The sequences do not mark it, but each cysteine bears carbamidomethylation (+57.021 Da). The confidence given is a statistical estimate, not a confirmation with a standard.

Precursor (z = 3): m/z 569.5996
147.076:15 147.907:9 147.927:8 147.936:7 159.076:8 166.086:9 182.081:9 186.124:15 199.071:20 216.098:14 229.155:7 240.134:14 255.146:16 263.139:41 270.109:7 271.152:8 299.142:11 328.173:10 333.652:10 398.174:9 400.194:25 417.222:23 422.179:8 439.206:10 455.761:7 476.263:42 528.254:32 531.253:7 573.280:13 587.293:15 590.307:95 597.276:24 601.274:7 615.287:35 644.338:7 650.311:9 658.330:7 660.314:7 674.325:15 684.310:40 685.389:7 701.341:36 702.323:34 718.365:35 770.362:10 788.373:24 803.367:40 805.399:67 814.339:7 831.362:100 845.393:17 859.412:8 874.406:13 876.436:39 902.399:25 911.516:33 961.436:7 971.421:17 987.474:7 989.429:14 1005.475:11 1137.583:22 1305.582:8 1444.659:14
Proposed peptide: RNEQSSEASQNGRPF
Confidence: almost certain, 99%
Other contenders: none in contention
Modifications: none
Formula: C68H107N25O27
Monoisotopic mass: 1705.7768 Da
Cleavages seen: 12 of 14
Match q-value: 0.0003
Source protein: Methyltransferase-like protein 17, mitochondrial (metl-17, A0A8D9I604)
Assigned peaks: 159.076: internal-AS; 166.086: y1; 216.098: internal-QS; 263.139: y2; 271.152: b2; 299.142: b5-H2O^2+; 328.173: internal-NGR; 400.194: b3; 476.263: y4; 528.254: b4; 573.280: y5-NH3; 587.293: a5; 590.307: y5; 597.276: b5-H2O; 615.287: b5; 674.325: a6; 684.310: b6-H2O; 701.341: y6-NH3; 702.323: b6; 718.365: y6; 788.373: y7-NH3; 803.367: a7; 805.399: y7; 814.339: b7-NH3; 831.362: b7; 859.412: y8-NH3; 874.406: a8; 876.436: y8; 902.399: b8; 961.436: a9; 971.421: b9-H2O; 987.474: y9-H2O; 989.429: b9; 1005.475: y9; 1444.659: b13

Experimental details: Taxonomy: Caenorhabditis elegans. Digestion was done with chymotrypsin.